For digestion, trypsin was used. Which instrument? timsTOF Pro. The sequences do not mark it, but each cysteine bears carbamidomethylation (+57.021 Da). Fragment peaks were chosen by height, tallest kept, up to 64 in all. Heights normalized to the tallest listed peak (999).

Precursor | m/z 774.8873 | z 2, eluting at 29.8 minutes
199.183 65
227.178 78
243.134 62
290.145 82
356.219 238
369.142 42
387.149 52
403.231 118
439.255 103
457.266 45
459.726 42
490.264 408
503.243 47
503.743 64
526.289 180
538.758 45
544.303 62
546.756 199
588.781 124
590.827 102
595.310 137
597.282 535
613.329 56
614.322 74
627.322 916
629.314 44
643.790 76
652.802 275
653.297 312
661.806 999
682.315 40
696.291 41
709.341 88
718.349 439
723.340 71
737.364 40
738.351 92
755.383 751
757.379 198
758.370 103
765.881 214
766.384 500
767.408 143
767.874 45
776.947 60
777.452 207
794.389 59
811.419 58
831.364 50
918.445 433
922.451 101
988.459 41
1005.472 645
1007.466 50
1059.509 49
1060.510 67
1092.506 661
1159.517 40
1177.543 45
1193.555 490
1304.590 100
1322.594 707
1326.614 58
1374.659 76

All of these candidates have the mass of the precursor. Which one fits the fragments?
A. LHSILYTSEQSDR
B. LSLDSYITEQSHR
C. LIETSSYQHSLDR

Final answer: C, LIETSSYQHSLDR.

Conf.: 0.99
Assigned peaks: 199.183 (a2+), 227.178 (b2+), 243.134 (internal IE), 290.145 (y2+), 356.219 (b3+), 403.231 (y3+), 439.255 (b4-H2O+), 457.266 (b4+), 459.726 (y7++), 490.264 (y4+), 503.243 (y8++), 526.289 (b5-H2O+), 544.303 (b5+), 546.756 (y9++), 597.282 (y10++), 613.329 (b6-H2O+), 627.322 (y5+), 652.802 (y11-H2O++), 653.297 (y11-NH3++), 661.806 (y11++), 709.341 (y12-H2O++), 718.349 (y12++), 737.364 (y6-H2O+), 738.351 (y6-NH3+), 755.383 (y6+), 765.881 (precursor-H2O++), 766.384 (precursor-NH3++), 794.389 (b7+), 918.445 (y7+), 922.451 (b8+), 988.459 (y8-NH3+), 1005.472 (y8+), 1059.509 (b9+), 1092.506 (y9+), 1193.555 (y10+), 1304.590 (y11-H2O+), 1322.594 (y11+), 1374.659 (b12+)